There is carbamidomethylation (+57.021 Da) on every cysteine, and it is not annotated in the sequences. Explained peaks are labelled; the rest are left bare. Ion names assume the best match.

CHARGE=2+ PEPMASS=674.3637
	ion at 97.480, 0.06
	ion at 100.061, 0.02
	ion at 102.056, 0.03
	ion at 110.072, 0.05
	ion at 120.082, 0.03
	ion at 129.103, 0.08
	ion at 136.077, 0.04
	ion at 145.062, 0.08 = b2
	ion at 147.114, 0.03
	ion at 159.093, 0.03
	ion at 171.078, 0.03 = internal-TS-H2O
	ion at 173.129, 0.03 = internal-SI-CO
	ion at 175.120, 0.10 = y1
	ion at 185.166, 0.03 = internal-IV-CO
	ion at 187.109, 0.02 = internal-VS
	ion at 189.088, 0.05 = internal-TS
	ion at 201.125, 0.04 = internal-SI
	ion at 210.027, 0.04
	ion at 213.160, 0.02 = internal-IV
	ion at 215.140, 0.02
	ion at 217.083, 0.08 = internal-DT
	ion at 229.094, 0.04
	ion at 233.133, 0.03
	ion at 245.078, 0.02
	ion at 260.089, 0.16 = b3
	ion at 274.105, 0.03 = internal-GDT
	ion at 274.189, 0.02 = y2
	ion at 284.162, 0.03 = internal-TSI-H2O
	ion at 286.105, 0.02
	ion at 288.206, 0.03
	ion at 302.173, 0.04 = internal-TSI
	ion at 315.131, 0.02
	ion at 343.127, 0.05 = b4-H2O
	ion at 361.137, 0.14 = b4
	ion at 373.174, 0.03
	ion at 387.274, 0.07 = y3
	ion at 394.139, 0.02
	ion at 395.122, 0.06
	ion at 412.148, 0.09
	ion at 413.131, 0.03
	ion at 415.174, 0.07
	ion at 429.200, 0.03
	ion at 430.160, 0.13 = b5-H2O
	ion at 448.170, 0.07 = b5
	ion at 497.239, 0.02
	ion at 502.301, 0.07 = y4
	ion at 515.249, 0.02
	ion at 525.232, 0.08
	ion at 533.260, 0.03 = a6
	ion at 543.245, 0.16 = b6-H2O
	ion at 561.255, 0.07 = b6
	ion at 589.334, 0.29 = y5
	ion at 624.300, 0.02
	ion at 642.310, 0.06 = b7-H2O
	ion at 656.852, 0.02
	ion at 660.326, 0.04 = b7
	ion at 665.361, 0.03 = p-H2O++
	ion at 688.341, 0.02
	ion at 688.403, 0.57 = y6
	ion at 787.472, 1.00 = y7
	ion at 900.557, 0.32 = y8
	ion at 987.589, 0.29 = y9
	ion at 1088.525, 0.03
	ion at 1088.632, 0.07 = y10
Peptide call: SGDTSIVVSDIVR
Confidence: almost certain, 99%
Mods: none
Monoisotopic mass: 1346.7042 Da
Intensity explained: 78%
Cleavages seen: 11 of 12
Precursor neutral mass: 1346.713 Da
Residues whose order the peaks leave open: S1-G2

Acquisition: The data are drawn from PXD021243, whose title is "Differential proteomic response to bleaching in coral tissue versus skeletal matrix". Conditions of this sample: organism: Montipora capitata; material: skeletal matrix; treatment: non-bleached. Digestion: trypsin. For these measurements the instrument was Q Exactive and fragmentation was done by HCD.